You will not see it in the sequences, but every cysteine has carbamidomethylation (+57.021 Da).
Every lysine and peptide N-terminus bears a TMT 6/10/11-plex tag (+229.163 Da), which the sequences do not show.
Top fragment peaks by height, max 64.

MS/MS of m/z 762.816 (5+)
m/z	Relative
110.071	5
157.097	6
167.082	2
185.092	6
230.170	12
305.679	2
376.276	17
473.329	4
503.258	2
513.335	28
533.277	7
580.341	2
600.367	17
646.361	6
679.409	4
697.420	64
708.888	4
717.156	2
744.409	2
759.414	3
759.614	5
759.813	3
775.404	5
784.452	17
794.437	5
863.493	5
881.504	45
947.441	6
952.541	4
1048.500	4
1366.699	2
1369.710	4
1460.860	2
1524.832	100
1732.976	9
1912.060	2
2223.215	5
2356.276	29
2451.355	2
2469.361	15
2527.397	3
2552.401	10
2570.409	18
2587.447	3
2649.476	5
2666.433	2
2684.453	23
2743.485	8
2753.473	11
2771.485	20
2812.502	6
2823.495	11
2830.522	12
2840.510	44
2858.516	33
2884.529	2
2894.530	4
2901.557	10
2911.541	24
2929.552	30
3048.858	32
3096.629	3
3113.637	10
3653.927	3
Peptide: SSELEGDTITLKPRPSADLTNSSAPSPSHK [very high]
PTMs: only the fixed ones
Matched intensity: 74%
Source protein: Serine/threonine-protein kinase MARK2 (MARK2, Q7KZI7)
Protein's organism: Homo sapiens
Observed mass: 3809.044 Da
Stretches of unproven order: S1-E3, G6-T8, T10-K12, P13-D18
Assigned peaks:
- 110.071: imm. H
- 157.097: int PS-CO
- 167.082: int PS-H2O
- 185.092: int PS
- 230.170: intact tag
- 376.276: y1+
- 513.335: y2+
- 533.277: b3+
- 600.367: y3+
- 646.361: b4+
- 679.409: y4-H2O+
- 697.420: y4+
- 759.414: precursor-NH3^5
- 759.614: precursor-NH3^5 isotope
- 759.813: precursor-NH3^5 2nd isotope
- 775.404: b5+
- 784.452: y5+
- 863.493: y6-H2O+
- 881.504: y6+
- 952.541: y7+
- 1048.500: b8+
- 1732.976: b12+
- 2356.276: b18+
- 2451.355: b19-H2O+
- 2469.361: b19+
- 2552.401: b20-H2O+
- 2570.409: b20+
- 2649.476: y21+
- 2666.433: b21-H2O+
- 2684.453: b21+
- 2743.485: a22+
- 2753.473: b22-H2O+
- 2771.485: b22+
- 2830.522: a23+
- 2840.510: b23-H2O+
- 2858.516: b23+
- 2901.557: a24+
- 2911.541: b24-H2O+
- 2929.552: b24+
- 3096.629: b26-NH3+
- 3113.637: b26+

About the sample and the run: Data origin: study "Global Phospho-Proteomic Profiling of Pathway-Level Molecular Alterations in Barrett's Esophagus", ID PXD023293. Biological source: Homo sapiens. The sample: material: esophageal biopsy; multiplexed: Barrett's esophagus, paired adjacent normal and non-Barrett's control biopsies. Protease: trypsin. Instrument for these spectra: Q Exactive HF-X. Peaks come from MaxQuant's processed lists, in which most multiply charged fragments are given as 1+.